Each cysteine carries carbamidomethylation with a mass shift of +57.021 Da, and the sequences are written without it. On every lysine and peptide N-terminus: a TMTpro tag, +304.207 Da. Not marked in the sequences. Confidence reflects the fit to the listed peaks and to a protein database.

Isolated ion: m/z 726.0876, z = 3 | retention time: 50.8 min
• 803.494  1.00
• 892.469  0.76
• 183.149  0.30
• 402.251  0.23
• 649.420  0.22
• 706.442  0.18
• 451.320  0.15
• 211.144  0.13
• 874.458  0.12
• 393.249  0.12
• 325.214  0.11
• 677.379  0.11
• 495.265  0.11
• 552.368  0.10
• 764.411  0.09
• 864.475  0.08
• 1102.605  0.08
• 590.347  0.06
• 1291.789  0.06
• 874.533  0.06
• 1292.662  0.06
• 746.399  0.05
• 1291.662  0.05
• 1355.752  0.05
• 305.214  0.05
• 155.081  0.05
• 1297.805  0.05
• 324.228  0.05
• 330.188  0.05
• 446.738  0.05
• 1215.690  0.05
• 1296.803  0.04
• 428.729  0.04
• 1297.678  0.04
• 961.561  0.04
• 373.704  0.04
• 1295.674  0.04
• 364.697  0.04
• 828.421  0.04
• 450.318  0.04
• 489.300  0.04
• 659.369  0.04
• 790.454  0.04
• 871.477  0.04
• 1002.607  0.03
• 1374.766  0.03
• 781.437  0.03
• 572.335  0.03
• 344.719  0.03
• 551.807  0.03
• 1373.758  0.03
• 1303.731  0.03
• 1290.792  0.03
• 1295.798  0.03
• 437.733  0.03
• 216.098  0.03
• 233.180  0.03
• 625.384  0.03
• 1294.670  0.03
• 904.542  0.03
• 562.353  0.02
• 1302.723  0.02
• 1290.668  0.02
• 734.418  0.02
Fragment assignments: y5 803.494, b6 892.469, internal PI-CO 183.149, y5^2 402.251, y3 649.420, y4 706.442, y1 451.320, internal PI 211.144, b6-H2O 874.458, y5-H2O^2 393.249, y3^2 325.214, b4 677.379, y2 552.368, b5 764.411, a6 864.475, b8 1102.605, b3 590.347, y6 874.533, b5-H2O 746.399, b11-H2O 1355.752, intact tag 305.214, internal PG 155.081, internal PIL 324.228, b9 1215.690, y7 961.561, b2 489.300, b4-H2O 659.369, b11 iso1 1374.766, b3-H2O 572.335, y4-H2O^2 344.719, b11 1373.758, b10 iso1 1303.731, internal SQ 216.098, a3 562.353, b10 1302.723
Likeliest peptide: PSTSSQPILSAPGPTK - firm
Calculated mass: 2175.2396 Da; Backbone bonds with an ion: 13 of 15; Precursor neutral mass: 2175.241 Da

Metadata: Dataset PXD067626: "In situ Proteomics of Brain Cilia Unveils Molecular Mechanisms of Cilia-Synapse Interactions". The origin of the sample is Mus musculus. The sample: extract: streptavidin-enriched biotinylated proteins; fraction: fraction 9. enzyme=trypsin. These are HCD spectra.